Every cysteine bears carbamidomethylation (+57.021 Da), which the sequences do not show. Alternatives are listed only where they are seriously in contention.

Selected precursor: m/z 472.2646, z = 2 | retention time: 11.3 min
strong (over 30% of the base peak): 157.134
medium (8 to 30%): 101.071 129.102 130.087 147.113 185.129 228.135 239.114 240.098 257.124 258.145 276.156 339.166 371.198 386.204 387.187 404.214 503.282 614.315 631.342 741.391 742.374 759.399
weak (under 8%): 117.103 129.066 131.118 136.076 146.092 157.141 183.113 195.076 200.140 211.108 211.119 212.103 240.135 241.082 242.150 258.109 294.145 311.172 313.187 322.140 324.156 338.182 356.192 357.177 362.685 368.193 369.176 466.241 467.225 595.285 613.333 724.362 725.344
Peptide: AIQQVQEK
Certainty: almost certain
Next best: n/a
Calculated mass: 942.5134 Da | Mass error: +1.3 ppm | Share of listed intensity explained: 82% | Backbone bonds with an ion: 6 of 7 | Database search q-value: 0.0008 | Source protein: Nuclear mitotic apparatus protein 1 (Numa1, E9Q7G0) | Species: Mus musculus
Ions assigned: a2 at 157.134; y3-NH3 at 387.187; Q immonium at 101.071; y6-NH3 at 742.374; internal-QE-H2O at 240.098; y4 at 503.282; y1-H2O at 129.102; internal-VQE-H2O at 339.166; y1 at 147.113; y6-H2O²⁺ at 371.198; b2 at 185.129; y3-H2O at 386.204; y6 at 759.399; y2-H2O at 258.145; y2 at 276.156; y5 at 631.342; internal-QV at 228.135; y1-NH3 at 130.087; internal-QQ at 257.124; y6-H2O at 741.391; y5-NH3 at 614.315; y3 at 404.214; internal-QE at 258.109; internal-QQV at 356.192; y5-H2O at 613.333; b3 at 313.187; internal-VQE at 357.177; internal-IQ at 242.150; internal-QV-CO at 200.140

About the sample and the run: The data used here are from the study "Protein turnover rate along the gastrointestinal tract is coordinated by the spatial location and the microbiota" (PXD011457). The sample originates from Mus musculus. Recorded for this sample: fraction: SAX fraction pH 11. For digestion, trypsin was used. Precursor fragmentation: HCD.